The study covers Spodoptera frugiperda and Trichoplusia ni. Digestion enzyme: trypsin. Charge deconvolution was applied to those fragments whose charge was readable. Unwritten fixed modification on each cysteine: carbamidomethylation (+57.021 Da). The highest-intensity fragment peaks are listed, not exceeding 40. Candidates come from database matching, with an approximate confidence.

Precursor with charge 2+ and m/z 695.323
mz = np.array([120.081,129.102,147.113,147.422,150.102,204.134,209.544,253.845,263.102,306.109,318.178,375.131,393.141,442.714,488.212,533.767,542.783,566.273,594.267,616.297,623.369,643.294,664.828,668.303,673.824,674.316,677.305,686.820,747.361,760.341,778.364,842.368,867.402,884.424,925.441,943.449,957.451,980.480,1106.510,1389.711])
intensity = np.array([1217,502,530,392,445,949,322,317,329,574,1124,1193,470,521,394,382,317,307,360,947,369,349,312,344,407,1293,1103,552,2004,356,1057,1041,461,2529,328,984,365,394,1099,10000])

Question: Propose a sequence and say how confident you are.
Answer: (+43.01)-DFSLHTNVDNGK (prob. 85%)

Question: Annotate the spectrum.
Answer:
884.424  y8
747.361  y7
120.081  immonium F
375.131  b3-H2O
318.178  y3
204.134  y2
616.297  y11^2
306.109  b2
686.820  parent-NH3^2
147.113  y1
442.714  y8^2
129.102  y1-H2O
393.141  b3
867.402  y8-NH3
980.480  y9-NH3
488.212  b4-H2O
533.767  y10-H2O^2
957.451  b8
643.294  b5
542.783  y10^2

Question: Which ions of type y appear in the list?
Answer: y1, y2, y3, y7, y8, y10 and y11.

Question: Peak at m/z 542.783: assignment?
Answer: The peak at m/z 542.783 is assigned to y10^2, which represents the last 10 residues (SLHTNVDNGK), charge 2+.